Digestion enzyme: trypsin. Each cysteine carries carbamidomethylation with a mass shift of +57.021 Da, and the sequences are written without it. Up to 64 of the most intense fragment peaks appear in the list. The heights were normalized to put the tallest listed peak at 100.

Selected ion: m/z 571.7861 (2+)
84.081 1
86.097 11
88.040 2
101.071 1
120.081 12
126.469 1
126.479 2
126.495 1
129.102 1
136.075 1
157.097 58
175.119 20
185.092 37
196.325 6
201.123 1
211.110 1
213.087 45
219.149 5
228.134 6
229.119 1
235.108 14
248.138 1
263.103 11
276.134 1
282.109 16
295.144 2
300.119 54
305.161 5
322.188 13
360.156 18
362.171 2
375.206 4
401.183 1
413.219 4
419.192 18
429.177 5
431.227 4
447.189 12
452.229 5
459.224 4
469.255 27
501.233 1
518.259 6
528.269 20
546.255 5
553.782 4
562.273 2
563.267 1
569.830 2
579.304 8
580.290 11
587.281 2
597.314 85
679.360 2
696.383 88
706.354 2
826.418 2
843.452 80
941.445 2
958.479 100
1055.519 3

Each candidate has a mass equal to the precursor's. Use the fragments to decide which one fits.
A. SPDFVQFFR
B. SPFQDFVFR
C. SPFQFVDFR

A, i.e. SPDFVQFFR. Looking at matched b and y ions, we get 12 for A, 6 for B and 7 for C.

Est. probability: 99%
Fragment assignments: 88.040 imm D, 101.071 imm Q, 120.081 imm F, 157.097 a2, 175.119 y1, 185.092 b2, 213.087 int PD, 228.134 int VQ, 235.108 int DF-CO, 248.138 int QF-CO, 263.103 int DF, 276.134 int QF, 282.109 b3-H2O, 295.144 int FF, 300.119 b3, 305.161 y2-NH3, 322.188 y2, 360.156 int PDF, 362.171 int DFV, 375.206 int FVQ, 419.192 a4, 429.177 b4-H2O, 447.189 b4, 452.229 y3-NH3, 459.224 int PDFV, 469.255 y3, 518.259 a5, 528.269 y8++, 546.255 b5, 563.267 p-NH3++, 579.304 y4-H2O, 580.290 y4-NH3, 587.281 int PDFVQ, 597.314 y4, 679.360 y5-NH3, 696.383 y5, 826.418 y6-NH3, 843.452 y6, 941.445 y7-NH3, 958.479 y7